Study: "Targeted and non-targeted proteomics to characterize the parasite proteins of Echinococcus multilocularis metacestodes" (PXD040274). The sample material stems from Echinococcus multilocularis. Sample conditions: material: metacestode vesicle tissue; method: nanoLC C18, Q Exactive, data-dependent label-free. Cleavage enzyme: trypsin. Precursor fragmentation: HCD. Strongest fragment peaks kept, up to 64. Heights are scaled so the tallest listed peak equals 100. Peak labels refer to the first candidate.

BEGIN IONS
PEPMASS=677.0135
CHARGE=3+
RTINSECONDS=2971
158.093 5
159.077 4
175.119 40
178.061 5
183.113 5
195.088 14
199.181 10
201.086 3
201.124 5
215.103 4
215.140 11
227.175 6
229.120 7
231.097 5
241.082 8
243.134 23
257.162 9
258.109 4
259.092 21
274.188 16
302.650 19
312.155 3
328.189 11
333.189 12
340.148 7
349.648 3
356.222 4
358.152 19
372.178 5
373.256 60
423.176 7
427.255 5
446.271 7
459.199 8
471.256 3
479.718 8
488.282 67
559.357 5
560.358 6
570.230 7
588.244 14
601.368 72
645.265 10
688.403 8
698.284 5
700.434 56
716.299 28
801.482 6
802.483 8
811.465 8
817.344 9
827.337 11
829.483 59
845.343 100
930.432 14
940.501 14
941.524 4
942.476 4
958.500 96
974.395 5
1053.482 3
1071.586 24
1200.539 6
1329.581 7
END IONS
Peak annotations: 845.343 b8, 601.368 y5, 488.282 y4, 373.256 y3, 829.483 y7, 700.434 y6, 175.119 y1, 716.299 b7, 243.134 internal EL, 259.092 internal EE, 358.152 b3, 274.188 y2, 195.088 b2, 588.244 b5, 215.140 internal EL-CO, 827.337 b8-H2O, 328.189 internal VLD, 199.181 internal LI-CO, 645.265 b6, 817.344 a8, 257.162 y2-NH3, 459.199 b4, 811.465 y7-H2O, 241.082 internal EE-H2O, 479.718 b9++, 229.120 internal EV, 423.176 b8++, 570.230 b5-H2O, 227.175 internal LI, 372.178 internal IEE, 158.093 y1-NH3, 698.284 b7-H2O, 231.097 internal TE, 201.124 internal EV-CO, 427.255 internal AELI, 215.103 internal DV, 258.109 internal EGA, 201.086 internal AE, 349.648 b7-H2O++, 471.256 y4-NH3
Sequence: GHYTEGAELIEEVLDVVR
Estimated probability: 0.99
Competing matches: n/a
Matched intensity: 74%
Bond coverage: 15 of 17
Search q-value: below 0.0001
Order not shown by the fragments: G1-H2, I10-E11